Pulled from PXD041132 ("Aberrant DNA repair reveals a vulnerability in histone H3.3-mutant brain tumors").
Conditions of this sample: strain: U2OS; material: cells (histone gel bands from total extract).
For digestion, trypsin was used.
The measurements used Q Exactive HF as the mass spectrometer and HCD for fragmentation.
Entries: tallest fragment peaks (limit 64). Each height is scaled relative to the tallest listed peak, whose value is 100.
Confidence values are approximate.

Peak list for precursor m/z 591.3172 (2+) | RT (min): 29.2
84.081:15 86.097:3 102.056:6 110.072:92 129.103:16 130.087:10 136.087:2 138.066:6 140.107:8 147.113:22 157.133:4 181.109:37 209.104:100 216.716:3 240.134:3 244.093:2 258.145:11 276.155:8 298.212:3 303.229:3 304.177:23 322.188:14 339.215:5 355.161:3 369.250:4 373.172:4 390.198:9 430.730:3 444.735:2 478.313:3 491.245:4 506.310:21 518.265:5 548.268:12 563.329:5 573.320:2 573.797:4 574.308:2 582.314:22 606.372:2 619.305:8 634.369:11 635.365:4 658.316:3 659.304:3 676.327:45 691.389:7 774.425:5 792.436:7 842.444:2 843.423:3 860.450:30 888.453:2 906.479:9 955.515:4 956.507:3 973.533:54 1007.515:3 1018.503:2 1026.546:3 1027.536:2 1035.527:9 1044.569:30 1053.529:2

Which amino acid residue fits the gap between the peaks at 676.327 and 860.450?
The gap is 184.123, which matches lysine (K) with propionylation, residue mass 184.121.

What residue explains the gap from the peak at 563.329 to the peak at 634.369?
The observed gap, 71.040, agrees with the residue mass of alanine (A), 71.037.

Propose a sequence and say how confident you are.
HALK[Propionyl]GAGTNEK
Estimated probability: 0.90
Could also be: none found

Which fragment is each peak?
209.104 [b2], 110.072 [immonium H], 973.533 [y9], 676.327 [y7], 181.109 [a2], 860.450 [y8], 1044.569 [y10], 304.177 [b3-18], 147.113 [y1], 582.314 [precursor-18^2+], 506.310 [b4], 129.103 [y1-18], 84.081 [immonium K-17], 322.188 [b3], 548.268 [y5], 258.145 [y2-18], 634.369 [b6], 130.087 [y1-17], 906.479 [b9], 1035.527 [b10], 390.198 [y3], 619.305 [y6], 276.155 [y2], 792.436 [b8], 691.389 [b7], 102.056 [immonium E], 563.329 [b5], 774.425 [b8-18], 518.265 [b10^2+], 955.515 [y9-18], 373.172 [y3-17], 369.250 [int(ALK[Propionyl])], 491.245 [y4], 659.304 [y7-17], 956.507 [y9-17], 843.423 [y8-17], 298.212 [int(LK[Propionyl])], 478.313 [a4], 658.316 [y7-18], 86.097 [immonium L/I], 430.730 [y8^2+], 1027.536 [y10-17], 842.444 [y8-18], 244.093 [int(NE)], 606.372 [a6], 1018.503 [b10-17], 444.735 [b9-18^2+]